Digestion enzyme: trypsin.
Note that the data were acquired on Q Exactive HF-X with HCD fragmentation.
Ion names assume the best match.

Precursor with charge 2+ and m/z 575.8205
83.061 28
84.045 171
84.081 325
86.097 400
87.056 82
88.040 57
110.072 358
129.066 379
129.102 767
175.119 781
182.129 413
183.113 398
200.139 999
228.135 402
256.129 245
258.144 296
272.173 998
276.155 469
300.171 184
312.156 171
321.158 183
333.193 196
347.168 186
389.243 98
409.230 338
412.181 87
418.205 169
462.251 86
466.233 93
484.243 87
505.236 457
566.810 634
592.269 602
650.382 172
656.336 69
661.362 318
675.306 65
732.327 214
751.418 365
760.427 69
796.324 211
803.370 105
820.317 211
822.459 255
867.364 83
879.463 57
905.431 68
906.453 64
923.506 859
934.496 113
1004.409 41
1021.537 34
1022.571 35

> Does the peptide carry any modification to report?
No, none.

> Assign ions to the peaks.
y_1 +R: 175.119
y_2 +P: 272.173
y_3 +H: 409.230
y_5 +QL: 650.382
y_6 +T: 751.418
y_7 +A: 822.459
y_8 +T: 923.506
y_8(2+): 462.251
y_9 +V: 1022.571
b_2 +QV: 228.135
b_8: 879.463
b_3-NH3: 312.156
b_5-NH3: 484.243
a_2: 200.139
prec-H2O(2+): 566.810
Q-NH3 immonium: 84.045
L/I immonium: 86.097
H immonium: 110.072

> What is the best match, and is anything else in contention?
QVTATQLHPR
Reliability: 0.99

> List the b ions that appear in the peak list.
b2 and b8.

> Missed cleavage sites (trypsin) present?
Count: 0.